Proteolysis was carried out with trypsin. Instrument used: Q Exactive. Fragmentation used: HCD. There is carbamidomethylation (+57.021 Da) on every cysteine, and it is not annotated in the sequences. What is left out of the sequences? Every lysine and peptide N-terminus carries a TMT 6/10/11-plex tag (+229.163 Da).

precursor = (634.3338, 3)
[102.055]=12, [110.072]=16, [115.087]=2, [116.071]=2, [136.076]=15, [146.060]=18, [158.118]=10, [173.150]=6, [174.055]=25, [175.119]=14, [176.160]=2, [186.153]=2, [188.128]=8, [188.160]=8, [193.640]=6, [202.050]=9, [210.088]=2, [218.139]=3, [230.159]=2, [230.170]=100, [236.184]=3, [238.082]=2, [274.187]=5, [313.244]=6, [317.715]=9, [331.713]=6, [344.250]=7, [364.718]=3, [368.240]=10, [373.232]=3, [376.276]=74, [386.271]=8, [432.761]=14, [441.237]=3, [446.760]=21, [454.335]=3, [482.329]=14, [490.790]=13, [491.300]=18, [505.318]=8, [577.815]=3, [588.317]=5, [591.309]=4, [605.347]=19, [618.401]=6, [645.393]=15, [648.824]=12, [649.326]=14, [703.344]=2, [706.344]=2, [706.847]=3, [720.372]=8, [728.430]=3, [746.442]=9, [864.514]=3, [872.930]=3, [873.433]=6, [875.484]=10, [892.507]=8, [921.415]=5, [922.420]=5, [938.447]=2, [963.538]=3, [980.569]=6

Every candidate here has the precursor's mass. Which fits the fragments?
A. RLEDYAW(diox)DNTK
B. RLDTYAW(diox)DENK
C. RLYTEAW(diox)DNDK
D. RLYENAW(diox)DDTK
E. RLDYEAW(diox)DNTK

Answer: C, RLYTEAW(diox)DNDK. Matched fragment ions of the b and y series: 3 for A, 4 for B, 13 for C, 4 for D and 3 for E.

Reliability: 90%
Ion assignments:
230.170 → tag ion
376.276 → y1
446.760 → b5 2+
605.347 → y3
491.300 → y2
136.076 → immonium Y
645.393 → b3-NH3
649.326 → b8 2+ isotope
482.329 → b2-NH3
648.824 → b8 2+
102.055 → immonium E
875.484 → b5-NH3
746.442 → b4-NH3
892.507 → b5
386.271 → b1
720.372 → y4
331.713 → b3 2+
193.640 → b1 2+
922.420 → y5-NH3 isotope
921.415 → y5-NH3
588.317 → y3-NH3
591.309 → b7 2+
864.514 → a5
963.538 → b6
373.232 → b4-H2O 2+
938.447 → y5
703.344 → y4-NH3